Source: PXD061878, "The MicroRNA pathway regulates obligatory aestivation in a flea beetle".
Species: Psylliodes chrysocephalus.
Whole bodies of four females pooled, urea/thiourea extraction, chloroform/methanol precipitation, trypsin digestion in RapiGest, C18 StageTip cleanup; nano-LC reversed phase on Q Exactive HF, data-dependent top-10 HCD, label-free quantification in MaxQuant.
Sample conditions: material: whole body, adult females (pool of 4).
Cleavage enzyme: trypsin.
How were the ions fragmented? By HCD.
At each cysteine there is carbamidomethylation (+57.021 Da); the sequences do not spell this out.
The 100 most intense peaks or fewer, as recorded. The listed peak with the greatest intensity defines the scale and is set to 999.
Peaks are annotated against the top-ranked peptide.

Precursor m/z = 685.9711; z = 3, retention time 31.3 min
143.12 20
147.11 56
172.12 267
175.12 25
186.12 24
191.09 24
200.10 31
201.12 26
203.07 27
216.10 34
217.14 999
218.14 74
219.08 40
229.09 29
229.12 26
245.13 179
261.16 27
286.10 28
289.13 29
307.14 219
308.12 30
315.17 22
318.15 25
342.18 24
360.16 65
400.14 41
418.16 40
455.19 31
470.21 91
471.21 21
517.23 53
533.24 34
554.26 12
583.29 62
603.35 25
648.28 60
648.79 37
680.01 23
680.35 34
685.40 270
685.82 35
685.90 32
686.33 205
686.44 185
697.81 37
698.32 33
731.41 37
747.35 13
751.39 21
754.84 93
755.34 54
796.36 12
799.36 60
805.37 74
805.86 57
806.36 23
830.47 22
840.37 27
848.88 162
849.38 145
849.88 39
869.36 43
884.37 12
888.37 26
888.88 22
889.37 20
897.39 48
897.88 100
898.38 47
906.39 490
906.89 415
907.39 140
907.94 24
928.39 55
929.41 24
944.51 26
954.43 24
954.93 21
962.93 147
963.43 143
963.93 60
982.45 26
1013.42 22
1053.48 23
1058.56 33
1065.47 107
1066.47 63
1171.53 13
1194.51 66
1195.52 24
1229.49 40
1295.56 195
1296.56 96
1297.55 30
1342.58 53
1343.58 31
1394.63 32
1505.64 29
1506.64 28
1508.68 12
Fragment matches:
a2: 217.14
y15^2: 906.39
y15^2 M+1: 906.89
y2: 307.14
y10: 1295.56
b2: 245.13
y14^2: 848.88
y16^2: 962.93
y14^2 M+1: 849.38
y16^2 M+1: 963.43
y15^2 M+2: 907.39
y8: 1065.47
y15-NH3^2: 897.88
y10 M+1: 1296.56
y12^2: 754.84
y3: 470.21
a2 M+1: 218.14
y13^2: 805.37
y9: 1194.51
b3: 360.16
y8 M+1: 1066.47
y4: 583.29
y16^2 M+2: 963.93
y10^2: 648.28
y6: 799.36
y1: 147.11
y12^2 M+1: 755.34
y15-H2O^2: 897.39
y15-NH3^2 M+1: 898.38
int(DSTN): 418.16
y14^2 M+2: 849.88
y10^2 M+1: 648.79
y11^2: 697.81
y8^2: 533.24
int(TN): 216.10
y11^2 M+1: 698.32
y11: 1394.63
y10 M+2: 1297.55
y2-H2O: 289.13
y14-NH3^2: 840.37
int(DS): 203.07
int(LD): 229.12
int(VT): 201.12
y9 M+1: 1195.52
int(TNV): 315.17
y3 M+1: 471.21
y12: 1508.68
y13-H2O^2: 796.36
Candidate sequences:
#1 MLDSTNVTEHESELYCK [0.99]
Precursor error: -0.5 ppm
Cleavages seen: 14 of 16
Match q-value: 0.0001
Source protein: LIM zinc-binding domain-containing protein (PSYICH_LOCUS7590, A0A9P0CQ77)
Species: Psylliodes chrysocephalus
Neutral mass: 2054.891 Da
Order not shown by the fragments: H10-E11, S12-E13